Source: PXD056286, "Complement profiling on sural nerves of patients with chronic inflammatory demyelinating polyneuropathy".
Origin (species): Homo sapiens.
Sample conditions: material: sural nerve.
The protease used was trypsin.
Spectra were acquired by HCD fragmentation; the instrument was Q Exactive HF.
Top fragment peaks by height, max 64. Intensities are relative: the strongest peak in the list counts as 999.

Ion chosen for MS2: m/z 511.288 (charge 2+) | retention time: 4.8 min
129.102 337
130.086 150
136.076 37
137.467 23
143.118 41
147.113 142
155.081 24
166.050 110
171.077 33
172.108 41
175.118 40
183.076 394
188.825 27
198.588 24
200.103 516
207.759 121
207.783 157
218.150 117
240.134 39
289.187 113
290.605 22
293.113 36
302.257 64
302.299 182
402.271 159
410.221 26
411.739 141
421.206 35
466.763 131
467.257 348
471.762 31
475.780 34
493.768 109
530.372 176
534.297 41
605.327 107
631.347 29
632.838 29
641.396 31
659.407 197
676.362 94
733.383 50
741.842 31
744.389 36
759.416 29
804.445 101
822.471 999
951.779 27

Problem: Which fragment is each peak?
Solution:
147.113,y1 +K
218.150,y2 +A
289.187,y3 +A
402.271,y4 +L
659.407,y6 +EK
822.471,y7 +Y
411.739,y7 2+
200.103,b2 +AQ
733.383,b6
129.102,y1-H2O
130.086,y1-NH3
641.396,y6-H2O
466.763,y8-H2O 2+
467.257,y8-NH3 2+
183.076,b2-NH3
172.108,a2
293.113,internal YE
421.206,internal YEK
136.076,immonium Y

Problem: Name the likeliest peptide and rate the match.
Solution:
1. AQYEKLAAK (confidence 99%)

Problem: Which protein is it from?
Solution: Neurofilament light polypeptide (NEFL, P07196), residues 263 to 271.